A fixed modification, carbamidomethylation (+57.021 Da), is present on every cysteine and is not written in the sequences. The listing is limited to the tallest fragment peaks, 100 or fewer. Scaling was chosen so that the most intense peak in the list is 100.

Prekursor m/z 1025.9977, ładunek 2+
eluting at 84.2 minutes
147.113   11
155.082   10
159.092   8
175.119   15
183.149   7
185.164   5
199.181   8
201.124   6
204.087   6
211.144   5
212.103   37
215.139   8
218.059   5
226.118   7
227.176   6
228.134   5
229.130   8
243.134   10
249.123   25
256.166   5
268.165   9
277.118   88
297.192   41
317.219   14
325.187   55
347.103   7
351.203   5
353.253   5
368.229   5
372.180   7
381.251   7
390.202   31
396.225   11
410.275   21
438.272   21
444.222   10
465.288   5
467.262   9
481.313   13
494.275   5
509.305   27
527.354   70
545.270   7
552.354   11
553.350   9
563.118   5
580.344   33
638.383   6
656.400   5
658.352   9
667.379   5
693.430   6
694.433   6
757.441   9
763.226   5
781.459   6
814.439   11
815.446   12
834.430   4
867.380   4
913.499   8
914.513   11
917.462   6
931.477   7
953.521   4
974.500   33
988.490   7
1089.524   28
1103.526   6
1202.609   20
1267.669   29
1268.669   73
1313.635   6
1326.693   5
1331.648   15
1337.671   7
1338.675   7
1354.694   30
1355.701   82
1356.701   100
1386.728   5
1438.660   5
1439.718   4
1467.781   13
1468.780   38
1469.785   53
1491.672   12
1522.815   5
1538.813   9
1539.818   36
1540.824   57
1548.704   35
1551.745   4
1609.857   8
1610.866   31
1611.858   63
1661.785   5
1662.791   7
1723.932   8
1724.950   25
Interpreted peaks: 147.113 -> y1 +K; 317.219 -> y3 +GL; 527.354 -> y5 +PL; 656.400 -> y6 +E; 757.441 -> y7 +T; 974.500 -> y9 +GC; 1089.524 -> y10 +D; 545.270 -> y10^2; 1202.609 -> y11 +L; 1331.648 -> y12 +E; 1491.672 -> y13 +C; 1548.704 -> y14 +G; 1661.785 -> y15 +L; 277.118 -> b2 +FE; 390.202 -> b3 +L; 638.383 -> y6-H2O; 1313.635 -> y12-H2O; 249.123 -> a2; 268.165 -> PLG internal; 347.103 -> GCE internal; 381.251 -> PLGL internal; 1662.791 -> y15 M+1
Best hit: FELLGCELDGCTEPLGLK (0.99)
Modified residues: only the fixed ones; Theoretical neutral mass: 2049.9751 Da; Mass error: +2.8 ppm; Matched intensity: 26%; Backbone bonds with an ion: 13 of 17; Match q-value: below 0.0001; Stretches of unproven order: F1-E2, G10-C11, P14-L15, G16-L17

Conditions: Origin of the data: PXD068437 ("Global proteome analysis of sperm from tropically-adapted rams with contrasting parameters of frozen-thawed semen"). The sample comes from Ovis aries. Label-free shotgun proteomics of sperm from tropically adapted hair rams classified as high or low semen freezability based on the loss of post-thaw motility. Each ram contributed two pooled sperm samples, from odd- and even-numbered collection days, each run in technical duplicate. The aim was to find proteins linked to sperm cryotolerance. Experimental condition: strain: hair sheep. Peptides were generated by digestion with trypsin. Tandem mass spectra were obtained on Q Exactive Plus.